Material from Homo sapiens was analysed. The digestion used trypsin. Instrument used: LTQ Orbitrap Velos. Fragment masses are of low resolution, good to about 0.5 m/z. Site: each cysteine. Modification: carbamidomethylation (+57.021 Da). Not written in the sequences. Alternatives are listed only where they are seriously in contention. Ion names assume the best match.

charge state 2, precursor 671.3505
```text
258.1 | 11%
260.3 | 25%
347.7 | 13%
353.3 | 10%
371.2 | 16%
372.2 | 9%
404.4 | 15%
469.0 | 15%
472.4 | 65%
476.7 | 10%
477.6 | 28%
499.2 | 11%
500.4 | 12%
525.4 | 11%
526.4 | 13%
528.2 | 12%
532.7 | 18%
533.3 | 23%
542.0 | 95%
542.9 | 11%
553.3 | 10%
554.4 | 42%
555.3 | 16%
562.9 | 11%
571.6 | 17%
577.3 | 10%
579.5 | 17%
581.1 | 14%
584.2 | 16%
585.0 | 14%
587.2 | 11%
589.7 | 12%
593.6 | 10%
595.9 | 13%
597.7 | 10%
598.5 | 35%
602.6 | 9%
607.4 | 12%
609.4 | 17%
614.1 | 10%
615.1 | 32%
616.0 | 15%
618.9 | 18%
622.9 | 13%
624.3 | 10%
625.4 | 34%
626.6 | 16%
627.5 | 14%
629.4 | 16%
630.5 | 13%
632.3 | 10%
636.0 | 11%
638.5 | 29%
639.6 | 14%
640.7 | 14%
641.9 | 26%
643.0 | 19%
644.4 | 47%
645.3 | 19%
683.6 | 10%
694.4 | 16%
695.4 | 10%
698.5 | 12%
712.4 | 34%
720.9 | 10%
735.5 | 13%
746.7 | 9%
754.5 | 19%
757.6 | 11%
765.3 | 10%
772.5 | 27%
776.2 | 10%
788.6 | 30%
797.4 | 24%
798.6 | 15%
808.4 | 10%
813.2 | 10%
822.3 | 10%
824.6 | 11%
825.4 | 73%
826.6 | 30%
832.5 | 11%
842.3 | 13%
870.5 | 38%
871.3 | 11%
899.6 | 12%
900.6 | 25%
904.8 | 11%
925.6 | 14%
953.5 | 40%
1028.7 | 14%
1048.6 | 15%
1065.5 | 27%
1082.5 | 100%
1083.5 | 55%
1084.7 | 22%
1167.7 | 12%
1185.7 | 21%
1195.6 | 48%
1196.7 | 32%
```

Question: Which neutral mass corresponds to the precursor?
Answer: The neutral mass is 1340.686 Da, from (m/z − 1.00728) × 2.

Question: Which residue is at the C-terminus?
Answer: K = lysine.

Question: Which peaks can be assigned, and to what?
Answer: 260.3 = y2; 500.4 = y4-NH3; 542.0 = b9++; 554.4 = b4; 555.3 = b4 iso1; 598.5 = b10++; 607.4 = b5-H2O; 625.4 = b5; 712.4 = b6; 788.6 = y7; 808.4 = b7-NH3; 825.4 = b7; 826.6 = b7 iso1; 900.6 = y8-NH3; 953.5 = b8; 1048.6 = y9; 1065.5 = b9-NH3; 1082.5 = b9; 1083.5 = b9 iso1; 1185.7 = y10; 1195.6 = b10; 1196.7 = b10 iso1

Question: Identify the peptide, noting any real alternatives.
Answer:
* RHMEASLQELK (confidence 0.99)

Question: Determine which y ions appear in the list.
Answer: y2, y7, y9 and y10.

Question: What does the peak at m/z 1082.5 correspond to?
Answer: The signal at m/z 1082.5 is annotated b9: the first 9 residues (RHMEASLQE), charge 1+.